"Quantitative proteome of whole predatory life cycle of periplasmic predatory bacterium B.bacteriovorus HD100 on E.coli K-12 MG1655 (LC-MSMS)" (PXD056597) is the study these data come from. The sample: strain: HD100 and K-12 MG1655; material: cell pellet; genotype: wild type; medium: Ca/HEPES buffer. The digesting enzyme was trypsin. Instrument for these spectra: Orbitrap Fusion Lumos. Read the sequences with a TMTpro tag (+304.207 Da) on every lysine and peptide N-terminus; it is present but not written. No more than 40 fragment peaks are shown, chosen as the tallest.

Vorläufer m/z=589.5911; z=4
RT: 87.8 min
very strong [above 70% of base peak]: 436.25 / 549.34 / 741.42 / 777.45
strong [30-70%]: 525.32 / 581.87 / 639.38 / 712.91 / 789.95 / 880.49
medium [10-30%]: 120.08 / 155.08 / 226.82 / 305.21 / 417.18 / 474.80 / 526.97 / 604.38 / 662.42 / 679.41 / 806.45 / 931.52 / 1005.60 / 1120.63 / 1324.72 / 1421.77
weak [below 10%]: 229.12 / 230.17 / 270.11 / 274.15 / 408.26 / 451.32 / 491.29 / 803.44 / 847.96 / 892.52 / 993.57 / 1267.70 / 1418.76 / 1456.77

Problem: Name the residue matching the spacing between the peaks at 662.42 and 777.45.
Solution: They sit 115.03 apart, and that matches aspartate (D) (residue mass 115.03).

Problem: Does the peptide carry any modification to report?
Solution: No reportable modification.

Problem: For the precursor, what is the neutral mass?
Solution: The calculation (m/z − 1.00728) × 4 returns 2354.335 Da.

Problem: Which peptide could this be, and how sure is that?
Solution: MILDPGFDLTLRPMK
Probability correct: 99%

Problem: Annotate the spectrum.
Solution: imm. F = 120.08, int. PG = 155.08, int. LD = 229.12, int. DPG = 270.11, tag ion = 305.21, a1 = 408.26, int. DPGF = 417.18, b1 = 436.25, y1 = 451.32, y5^2 = 474.80, y6^2 = 525.32, y11^3 = 526.97, b2 = 549.34, y7^2 = 581.87, y8^2 = 639.38, b3 = 662.42, y3 = 679.41, y9^2 = 712.91, y10^2 = 741.42, b4 = 777.45, y11^2 = 789.95, b6 = 931.52

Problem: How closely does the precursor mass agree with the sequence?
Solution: By calculation the m/z is 589.5911, which means an error of +0.1 ppm.

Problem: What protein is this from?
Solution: Ribonucleoside-diphosphate reductase subunit beta (nrdB, Q6MLM4), residues 5 to 19.